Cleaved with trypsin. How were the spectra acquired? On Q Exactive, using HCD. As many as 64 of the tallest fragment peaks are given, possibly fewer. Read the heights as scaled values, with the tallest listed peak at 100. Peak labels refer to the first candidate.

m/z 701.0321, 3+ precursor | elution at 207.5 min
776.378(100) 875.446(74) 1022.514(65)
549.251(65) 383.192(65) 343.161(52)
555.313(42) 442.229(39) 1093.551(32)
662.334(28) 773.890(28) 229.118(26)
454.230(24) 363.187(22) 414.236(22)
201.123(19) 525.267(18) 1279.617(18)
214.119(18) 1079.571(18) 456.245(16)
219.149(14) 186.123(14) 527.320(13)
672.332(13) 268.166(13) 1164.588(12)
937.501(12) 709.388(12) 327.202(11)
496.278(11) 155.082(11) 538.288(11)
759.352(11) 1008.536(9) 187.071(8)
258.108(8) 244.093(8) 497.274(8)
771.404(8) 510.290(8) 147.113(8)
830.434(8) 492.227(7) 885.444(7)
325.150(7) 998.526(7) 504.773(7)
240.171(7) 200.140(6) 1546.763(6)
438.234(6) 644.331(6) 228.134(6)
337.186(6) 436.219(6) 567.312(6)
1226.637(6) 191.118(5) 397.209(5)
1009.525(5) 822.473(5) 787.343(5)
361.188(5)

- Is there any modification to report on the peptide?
  No modification to report.

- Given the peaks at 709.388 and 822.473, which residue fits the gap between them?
  Spacing 113.085 -> leucine or isoleucine (L/I), residue mass 113.084.

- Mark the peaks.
  147.11,y1
155.08,PG internal
186.12,NV-28 internal
187.07,DA internal
200.14,NI-28 internal
201.12,a2
214.12,NV internal
228.13,NI internal
229.12,b2
244.09,EN internal
258.11,DAA internal
268.17,LPG internal
325.15,b3-18
327.20,NVL internal
343.16,b3
361.19,FVN internal
363.19,y3
383.19,PGID internal
414.24,a4
442.23,b4
454.23,PGIDA internal
456.25,ENVL internal
492.23,y4
525.27,PGIDAA internal
527.32,a5
538.29,b5-17
549.25,y5
555.31,b5
662.33,y6
709.39,b7
759.35,y7-17
773.89,y15(2+)
776.38,y7
822.47,b8
830.43,y16(2+)
875.45,y8
937.50,b9
1008.54,b10
1009.53,b10 isotope
1022.51,y9
1079.57,b11
1093.55,y10
1164.59,y11
1226.64,b12
1279.62,y12
1546.76,y15

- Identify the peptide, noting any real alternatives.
  VENVLPGIDAAFVNIGESEK
Confidence: firm

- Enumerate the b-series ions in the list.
  b2, b3, b4, b5, b7, b8, b9, b10, b11 and b12.

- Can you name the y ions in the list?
  y1, y3, y4, y5, y6, y7, y8, y9, y10, y11, y12, y15 and y16.

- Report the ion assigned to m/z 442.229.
  m/z 442.229 = b4; the first 4 residues (VENV), charge 1+.